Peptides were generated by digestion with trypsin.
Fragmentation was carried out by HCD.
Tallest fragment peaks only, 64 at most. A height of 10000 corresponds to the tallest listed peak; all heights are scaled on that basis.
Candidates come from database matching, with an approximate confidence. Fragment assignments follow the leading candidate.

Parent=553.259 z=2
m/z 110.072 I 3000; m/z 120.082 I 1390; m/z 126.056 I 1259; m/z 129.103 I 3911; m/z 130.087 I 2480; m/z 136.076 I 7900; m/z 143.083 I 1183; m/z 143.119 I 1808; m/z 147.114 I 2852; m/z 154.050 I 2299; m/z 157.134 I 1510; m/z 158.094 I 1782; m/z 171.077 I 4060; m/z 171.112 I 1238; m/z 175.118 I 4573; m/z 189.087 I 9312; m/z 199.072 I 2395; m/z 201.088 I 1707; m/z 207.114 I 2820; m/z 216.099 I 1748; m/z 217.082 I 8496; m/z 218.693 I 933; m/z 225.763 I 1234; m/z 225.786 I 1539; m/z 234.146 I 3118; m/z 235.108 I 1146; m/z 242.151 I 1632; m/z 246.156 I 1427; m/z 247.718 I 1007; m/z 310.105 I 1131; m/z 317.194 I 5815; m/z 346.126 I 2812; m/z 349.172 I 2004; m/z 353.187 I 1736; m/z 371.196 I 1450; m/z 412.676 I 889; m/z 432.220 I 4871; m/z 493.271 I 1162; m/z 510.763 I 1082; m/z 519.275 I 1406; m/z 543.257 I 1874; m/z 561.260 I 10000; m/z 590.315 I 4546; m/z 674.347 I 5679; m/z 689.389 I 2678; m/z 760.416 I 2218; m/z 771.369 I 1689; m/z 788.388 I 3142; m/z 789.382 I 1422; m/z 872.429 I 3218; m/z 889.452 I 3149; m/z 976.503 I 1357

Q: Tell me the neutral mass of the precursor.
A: With 1.00728 as the proton mass, (m/z − 1.00728) × 2 = 1104.503 Da.

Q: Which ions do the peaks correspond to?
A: y(5) = 561.260, a(2) = 189.087, b(2) = 217.082, y(3) = 317.194, y(6) = 674.347, y(4) = 432.220, y(1) = 175.118, y(7) = 788.388, b(2)-H2O = 199.072, y(5)-H2O = 543.257, y(1)-NH3 = 158.094, int. TN = 216.099, y(7)-NH3 = 771.369, y(2) = 246.156, int. AA = 143.083

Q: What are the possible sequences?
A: ESTNLEDAAR, probability 0.99

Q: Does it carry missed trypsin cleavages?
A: Count: 0.